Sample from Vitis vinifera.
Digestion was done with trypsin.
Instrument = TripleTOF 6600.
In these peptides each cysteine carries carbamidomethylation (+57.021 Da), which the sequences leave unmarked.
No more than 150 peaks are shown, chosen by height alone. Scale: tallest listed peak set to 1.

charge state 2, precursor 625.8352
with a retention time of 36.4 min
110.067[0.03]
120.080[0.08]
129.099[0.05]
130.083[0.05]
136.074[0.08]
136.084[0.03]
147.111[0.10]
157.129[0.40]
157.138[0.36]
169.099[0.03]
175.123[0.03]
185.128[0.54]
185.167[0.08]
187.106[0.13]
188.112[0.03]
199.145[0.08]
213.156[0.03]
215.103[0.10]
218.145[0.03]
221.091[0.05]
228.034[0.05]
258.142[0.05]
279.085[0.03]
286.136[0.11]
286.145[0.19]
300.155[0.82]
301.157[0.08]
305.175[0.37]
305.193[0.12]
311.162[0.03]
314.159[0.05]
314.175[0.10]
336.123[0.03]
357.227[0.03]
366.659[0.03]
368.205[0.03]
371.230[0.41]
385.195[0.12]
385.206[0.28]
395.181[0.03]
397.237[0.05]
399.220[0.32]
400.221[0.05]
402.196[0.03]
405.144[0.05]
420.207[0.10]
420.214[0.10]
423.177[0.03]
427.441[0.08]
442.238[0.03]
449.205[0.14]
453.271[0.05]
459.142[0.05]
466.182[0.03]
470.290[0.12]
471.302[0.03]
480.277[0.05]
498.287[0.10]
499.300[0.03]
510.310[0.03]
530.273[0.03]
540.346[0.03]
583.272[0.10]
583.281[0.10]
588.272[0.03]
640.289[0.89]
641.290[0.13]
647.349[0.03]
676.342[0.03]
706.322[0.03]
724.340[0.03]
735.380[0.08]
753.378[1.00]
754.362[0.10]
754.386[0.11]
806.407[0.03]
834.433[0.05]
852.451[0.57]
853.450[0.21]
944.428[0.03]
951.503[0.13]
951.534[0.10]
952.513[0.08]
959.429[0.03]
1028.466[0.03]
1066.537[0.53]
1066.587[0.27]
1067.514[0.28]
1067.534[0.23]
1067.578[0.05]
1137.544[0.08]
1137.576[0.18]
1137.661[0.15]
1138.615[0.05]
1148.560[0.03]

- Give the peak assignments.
  - y1-H2O+, 129.10
- y1-NH3+, 130.08
- immonium Y, 136.07
- y1+, 147.11
- a2+, 157.14
- b2+, 185.13
- int. VL-CO, 185.17
- int. DV-CO, 187.11
- int. DV-CO isotope, 188.11
- int. VV, 199.15
- int. VL, 213.16
- int. DV, 215.10
- y2+, 218.15
- int. GY, 221.09
- int. ADV, 286.14
- b3+, 300.16
- b3+ isotope, 301.16
- y3+, 305.18
- int. DVV, 314.18
- int. GYD, 336.12
- a4+, 371.23
- int. ADVV, 385.21
- b4+, 399.22
- b4+ isotope, 400.22
- y4-H2O+, 402.20
- y4+, 420.21
- int. LGYD, 449.21
- a5+, 470.29
- a5+ isotope, 471.30
- b5-H2O+, 480.28
- b5+, 498.29
- y5+, 583.27
- y6+, 640.29
- y6+ isotope, 641.29
- y7-H2O+, 735.38
- y7+, 753.38
- y7+ isotope, 754.39
- y8-H2O+, 834.43
- y8+, 852.45
- y8+ isotope, 853.45
- y9+, 951.50
- y9+ isotope, 952.51
- y10+, 1066.54
- y10+ isotope, 1067.53
- y11+, 1137.58

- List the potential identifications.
  LADVVLGYDSAK
Probability: 99%

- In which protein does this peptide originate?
  Aldose 1-epimerase (GALM_1, A0A438HDU5), residues 135 to 146; number of other genes with the same peptide: 3.

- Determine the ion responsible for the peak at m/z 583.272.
  The ion y5+ accounts for m/z 583.272: the last 5 residues (YDSAK), charge 1+.

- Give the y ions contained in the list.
  y1, y2, y3, y4, y5, y6, y7, y8, y9, y10 and y11.